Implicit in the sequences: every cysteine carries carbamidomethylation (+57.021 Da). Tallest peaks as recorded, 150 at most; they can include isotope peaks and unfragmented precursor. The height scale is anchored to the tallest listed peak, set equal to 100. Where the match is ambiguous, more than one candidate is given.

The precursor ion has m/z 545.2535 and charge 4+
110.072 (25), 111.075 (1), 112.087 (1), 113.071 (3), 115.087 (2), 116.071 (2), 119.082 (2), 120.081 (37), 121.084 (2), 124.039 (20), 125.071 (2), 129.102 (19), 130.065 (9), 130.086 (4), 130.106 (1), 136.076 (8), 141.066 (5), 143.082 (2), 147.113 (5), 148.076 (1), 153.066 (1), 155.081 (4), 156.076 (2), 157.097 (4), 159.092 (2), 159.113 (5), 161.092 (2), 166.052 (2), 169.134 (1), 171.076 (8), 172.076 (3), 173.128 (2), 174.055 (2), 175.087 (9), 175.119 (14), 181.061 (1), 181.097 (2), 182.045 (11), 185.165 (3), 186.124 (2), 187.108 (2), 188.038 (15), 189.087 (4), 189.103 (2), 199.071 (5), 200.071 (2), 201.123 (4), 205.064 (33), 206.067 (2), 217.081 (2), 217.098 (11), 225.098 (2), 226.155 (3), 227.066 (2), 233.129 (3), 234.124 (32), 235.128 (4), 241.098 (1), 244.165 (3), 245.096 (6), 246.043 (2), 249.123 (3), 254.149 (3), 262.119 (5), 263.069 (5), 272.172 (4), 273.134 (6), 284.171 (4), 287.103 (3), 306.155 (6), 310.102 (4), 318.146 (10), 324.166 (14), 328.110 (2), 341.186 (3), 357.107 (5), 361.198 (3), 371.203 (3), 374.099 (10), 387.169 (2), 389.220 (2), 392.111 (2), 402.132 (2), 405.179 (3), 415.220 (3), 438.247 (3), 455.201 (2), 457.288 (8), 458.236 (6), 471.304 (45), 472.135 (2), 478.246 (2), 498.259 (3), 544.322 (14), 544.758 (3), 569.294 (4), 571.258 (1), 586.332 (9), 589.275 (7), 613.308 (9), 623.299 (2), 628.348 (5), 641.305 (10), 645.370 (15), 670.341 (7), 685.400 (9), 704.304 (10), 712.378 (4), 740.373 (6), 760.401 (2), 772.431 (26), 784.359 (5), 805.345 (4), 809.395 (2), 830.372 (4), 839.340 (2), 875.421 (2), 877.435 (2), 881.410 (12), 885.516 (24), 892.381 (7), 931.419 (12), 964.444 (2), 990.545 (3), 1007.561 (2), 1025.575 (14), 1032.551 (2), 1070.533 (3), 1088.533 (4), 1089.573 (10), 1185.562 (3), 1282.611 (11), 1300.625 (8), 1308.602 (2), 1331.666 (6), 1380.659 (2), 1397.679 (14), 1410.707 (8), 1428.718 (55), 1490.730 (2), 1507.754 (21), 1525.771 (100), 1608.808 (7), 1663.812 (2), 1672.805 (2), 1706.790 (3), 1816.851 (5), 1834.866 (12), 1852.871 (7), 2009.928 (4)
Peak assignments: y1 147.11, y2 244.17, y4 457.29, y6 645.37, y7 760.40, y11 1088.53, y13 1331.67, y14 1428.72, y15 1525.77, y16 1672.81, b2 262.12, y1-18 129.10, y1-17 130.09, y2-18 226.16, y14-18 1410.71, y15-18 1507.75, y16-64 1608.81, y18-64 1852.87, b2-17 245.10, a2 234.12, int(EDM[+15.9949]-18) 374.10, int(EDM[+15.9949]) 392.11, int(PPSR) 438.25, imm(R-17) 112.09, imm(F) 120.08, imm(F) isotope 121.08, y1-18 isotope 130.11, a2 isotope 235.13
Candidate sequences:
  NFEDM[+15.9949]PPSRPGSSDTSGRPK, probability 99%
Calculated monoisotopic mass: 2176.9807 Da
Explained intensity: 34%
Bonds covered: 11 of 19
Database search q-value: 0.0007
Species: Spodoptera frugiperda
Precursor neutral mass: 2176.985 Da

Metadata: The study covers Spodoptera frugiperda and Trichoplusia ni. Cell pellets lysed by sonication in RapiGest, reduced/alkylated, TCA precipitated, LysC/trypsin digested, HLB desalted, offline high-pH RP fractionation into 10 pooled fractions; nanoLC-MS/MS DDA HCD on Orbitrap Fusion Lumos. The sample: strain: Sf21; material: cells; extract: tryptic peptides, high pH reversed-phase prefractionated; method: MaxQuant Andromeda peak list, HCD FTMS. Enzymatic digestion was performed using trypsin. Multiply charged fragments may be listed at their singly charged m/z, since the data were charge-deconvoluted.